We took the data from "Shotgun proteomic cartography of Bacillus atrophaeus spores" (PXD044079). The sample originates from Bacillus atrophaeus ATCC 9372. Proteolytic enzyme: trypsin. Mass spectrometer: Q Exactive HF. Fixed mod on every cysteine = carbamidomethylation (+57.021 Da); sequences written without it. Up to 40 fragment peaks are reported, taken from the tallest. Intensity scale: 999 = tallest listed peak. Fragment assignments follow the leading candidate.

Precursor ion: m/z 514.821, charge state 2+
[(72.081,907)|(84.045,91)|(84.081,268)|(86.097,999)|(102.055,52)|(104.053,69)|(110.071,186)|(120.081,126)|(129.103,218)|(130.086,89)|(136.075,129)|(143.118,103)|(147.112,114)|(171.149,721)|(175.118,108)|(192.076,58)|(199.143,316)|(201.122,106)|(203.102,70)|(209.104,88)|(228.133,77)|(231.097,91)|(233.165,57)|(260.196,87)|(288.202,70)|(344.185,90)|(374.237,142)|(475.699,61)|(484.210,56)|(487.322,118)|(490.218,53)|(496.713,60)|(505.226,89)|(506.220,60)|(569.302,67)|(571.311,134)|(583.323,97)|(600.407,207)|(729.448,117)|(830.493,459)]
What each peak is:
| m/z | ion |
|---|---|
| 147.112 | y1 +K |
| 260.196 | y2 +L |
| 374.237 | y3 +N |
| 487.322 | y4 +I |
| 600.407 | y5 +I |
| 729.448 | y6 +E |
| 830.493 | y7 +T |
| 199.143 | b2 +VV |
| 129.103 | y1-H2O |
| 130.086 | y1-NH3 |
| 171.149 | a2 |
| 201.122 | int. VT |
| 203.102 | int. TE-CO |
| 228.133 | int. IN |
| 231.097 | int. TE |
| 72.081 | imm. V |
| 84.045 | imm. E-H2O |
| 84.081 | imm. K-NH3 |
| 86.097 | imm. L/I |
| 102.055 | imm. E |
Suggested sequence: VVTEIINLK
Match probability: 99%
Mods: none
Formula: C47H85N11O14
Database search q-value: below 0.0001
Protein match: Fructose-1,6-bisphosphatase class 3 (fbp, A0ABN3ZEW6)
Species: Bacillus atrophaeus
Order not shown by the fragments: none